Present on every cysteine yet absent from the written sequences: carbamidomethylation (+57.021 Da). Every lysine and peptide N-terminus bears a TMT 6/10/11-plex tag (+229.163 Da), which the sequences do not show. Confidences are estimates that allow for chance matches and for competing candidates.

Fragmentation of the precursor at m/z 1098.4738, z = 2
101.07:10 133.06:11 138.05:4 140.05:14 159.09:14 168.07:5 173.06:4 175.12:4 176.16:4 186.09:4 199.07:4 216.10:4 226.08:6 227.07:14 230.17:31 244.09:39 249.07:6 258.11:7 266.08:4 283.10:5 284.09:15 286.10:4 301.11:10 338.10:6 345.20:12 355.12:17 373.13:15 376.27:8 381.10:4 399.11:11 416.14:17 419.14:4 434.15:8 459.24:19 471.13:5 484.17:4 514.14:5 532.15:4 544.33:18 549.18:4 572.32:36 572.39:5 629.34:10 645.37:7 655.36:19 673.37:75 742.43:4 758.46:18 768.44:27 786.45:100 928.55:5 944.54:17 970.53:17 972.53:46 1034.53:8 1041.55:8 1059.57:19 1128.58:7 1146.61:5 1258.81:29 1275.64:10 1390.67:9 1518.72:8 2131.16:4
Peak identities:
* 249.07 = y2+
* 434.15 = y4+
* 549.18 = y5+
* 345.20 = b1+
* 459.24 = b2+
* 572.32 = b3+
* 673.37 = b4+
* 786.45 = b5+
* 972.53 = b6+
* 1059.57 = b7+
* 1275.64 = b9+
* 1390.67 = b10+
* 1518.72 = b11+
* 416.14 = y4-H2O+
* 532.15 = y5-NH3+
* 655.36 = b4-H2O+
* 768.44 = b5-H2O+
* 1041.55 = b7-H2O+
* 1128.58 = b8-H2O+
* 544.33 = a3+
* 645.37 = a4+
* 758.46 = a5+
* 944.54 = a6+
* 173.06 = internal GD
* 186.09 = internal QG
* 216.10 = internal N(+0.98)Q-CO
* 244.09 = internal N(+0.98)Q
* 258.11 = internal QE
* 301.11 = internal DQG
* 355.12 = internal EN(+0.98)Q-H2O
* 373.13 = internal EN(+0.98)Q
* 419.14 = internal SSEN(+0.98)
* 101.07 = immonium Q
* 159.09 = immonium W
* 230.17 = cleaved tag
Interpretation: DNLTLWSSEN(+0.98)QEDQGDD [95%]
PTMs: deamidation on N10 | Elemental formula: C87[13C]4H135N22[15N]O40 | Theoretical neutral mass: 2194.9341 Da | Mass error: -0.5 ppm | Source protein: 14-3-3 domain-containing protein (NEMVEDRAFT_v1g184113, A7S0E0) | Protein's organism: Nematostella vectensis | Stretches of unproven order: S8-E9, Q14-G15

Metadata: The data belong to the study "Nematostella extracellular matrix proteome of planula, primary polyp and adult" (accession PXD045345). The biological source of the sample is Nematostella vectensis. Sample details: material: decellularized mesoglea (extracellular matrix). Proteins were cut into peptides with trypsin. Acquisition was done on Q Exactive.